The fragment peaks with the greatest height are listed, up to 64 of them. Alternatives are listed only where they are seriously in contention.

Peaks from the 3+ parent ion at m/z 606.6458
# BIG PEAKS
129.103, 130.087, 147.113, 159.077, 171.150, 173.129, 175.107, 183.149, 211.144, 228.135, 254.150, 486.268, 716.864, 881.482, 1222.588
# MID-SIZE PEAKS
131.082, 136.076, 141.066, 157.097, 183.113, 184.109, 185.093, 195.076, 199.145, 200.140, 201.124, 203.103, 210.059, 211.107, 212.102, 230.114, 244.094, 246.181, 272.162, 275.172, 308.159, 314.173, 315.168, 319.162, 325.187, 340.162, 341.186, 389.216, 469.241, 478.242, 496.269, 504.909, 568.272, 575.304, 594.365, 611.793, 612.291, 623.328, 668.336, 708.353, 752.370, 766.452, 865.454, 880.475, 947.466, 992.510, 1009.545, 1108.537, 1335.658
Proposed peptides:
1. ASINPLNNELEHPNQK | almost certain
Calculated monoisotopic mass: 1816.9068 Da | Precursor error: +4.8 ppm | Matched intensity: 66% | Protein: Probable holocytochrome-c-type synthase (cchl-1, P53703) | Position in protein: 64-79 | Taxon: Caenorhabditis elegans | Neutral mass: 1816.916 Da
Interpreted peaks: 486.27 y(4), 130.09 y(1)-NH3, 716.86 y(12)^2+, 183.15 int. PL-CO, 254.15 b(3)-H2O, 147.11 y(1), 228.14 int. IN, 173.13 int. SI-CO, 1222.59 y(10), 211.14 int. PL, 159.08 b(2), 129.10 y(1)-H2O, 623.33 y(5), 325.19 int. INP, 865.45 y(7), 212.10 int. NP, 141.07 b(2)-H2O, 612.29 y(10)^2+ isotope, 611.79 y(10)^2+, 708.35 y(12)-NH3^2+, 1108.54 y(9), 244.09 int. NE, 201.12 int. SI, 568.27 int. PLNNE, 275.17 y(2), 183.11 int. SI-H2O, 131.08 a(2), 315.17 int. SIN, 389.22 y(3), 752.37 y(6), 340.16 int. PNQ, 469.24 y(4)-NH3, 1335.66 y(11), 200.14 int. IN-CO, 184.11 int. NP-CO, 272.16 b(3), 668.34 y(11)^2+

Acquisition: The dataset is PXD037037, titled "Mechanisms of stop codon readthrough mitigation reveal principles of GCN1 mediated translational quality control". Organisms in this study: Caenorhabditis elegans and Homo sapiens. enzyme=trypsin. MS instrument: Q Exactive HF | fragmentation: HCD.